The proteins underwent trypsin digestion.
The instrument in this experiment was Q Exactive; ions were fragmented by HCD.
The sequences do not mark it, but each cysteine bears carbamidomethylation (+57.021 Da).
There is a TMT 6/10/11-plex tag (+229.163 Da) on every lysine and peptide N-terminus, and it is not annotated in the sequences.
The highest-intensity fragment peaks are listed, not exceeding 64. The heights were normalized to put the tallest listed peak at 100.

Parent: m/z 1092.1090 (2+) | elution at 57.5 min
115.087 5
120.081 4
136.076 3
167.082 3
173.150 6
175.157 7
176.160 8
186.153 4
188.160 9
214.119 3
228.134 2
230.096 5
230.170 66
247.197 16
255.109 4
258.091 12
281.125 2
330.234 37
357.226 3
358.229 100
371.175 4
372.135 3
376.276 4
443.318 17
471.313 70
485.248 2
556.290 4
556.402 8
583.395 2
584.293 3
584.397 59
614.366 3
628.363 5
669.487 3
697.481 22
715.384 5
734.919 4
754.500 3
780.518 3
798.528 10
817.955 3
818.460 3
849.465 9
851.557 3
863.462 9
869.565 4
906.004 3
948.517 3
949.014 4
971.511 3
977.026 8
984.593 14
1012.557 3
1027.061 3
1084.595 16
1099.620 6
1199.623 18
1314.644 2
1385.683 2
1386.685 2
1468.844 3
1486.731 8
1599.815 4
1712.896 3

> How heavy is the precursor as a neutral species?
2182.203 Da, where the mass equals 2 times (m/z − 1.00728).

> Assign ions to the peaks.
| m/z | ion |
|---|---|
| 715.384 | y7 |
| 1084.595 | y10 +RVN |
| 1199.623 | y11 +D |
| 1314.644 | y12 +D |
| 1385.683 | y13 +A |
| 1486.731 | y14 +T |
| 1599.815 | y15 +L |
| 1712.896 | y16 +L |
| 358.229 | b1 +Q |
| 471.313 | b2 +L |
| 584.397 | b3 +L |
| 697.481 | b4 +L |
| 798.528 | b5 +T |
| 869.565 | b6 +A |
| 984.593 | b7 +D |
| 1099.620 | b8 +D |
| 628.363 | b9^2 +R |
| 1468.844 | b11 +VN |
| 734.919 | b11^2 |
| 863.462 | b13^2 +PC |
| 948.517 | b15^2 +IG |
| 977.026 | b16^2 +G |
| 780.518 | b5-H2O |
| 851.557 | b6-H2O |
| 330.234 | a1 |
| 443.318 | a2 |
| 556.402 | a3 |
| 669.487 | a4 |
| 214.119 | internal VN |
| 228.134 | internal IGG |
| 230.096 | internal PC-CO |
| 258.091 | internal PC |
| 371.175 | internal PCI |
| 372.135 | internal NPC |
| 485.248 | internal DRVN |
| 230.170 | cleaved tag |
| 949.014 | b15^2 isotope |
| 1386.685 | y13 isotope |

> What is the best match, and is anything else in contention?
QLLLTADDRVNPCIGGVI
Estimated probability: 99%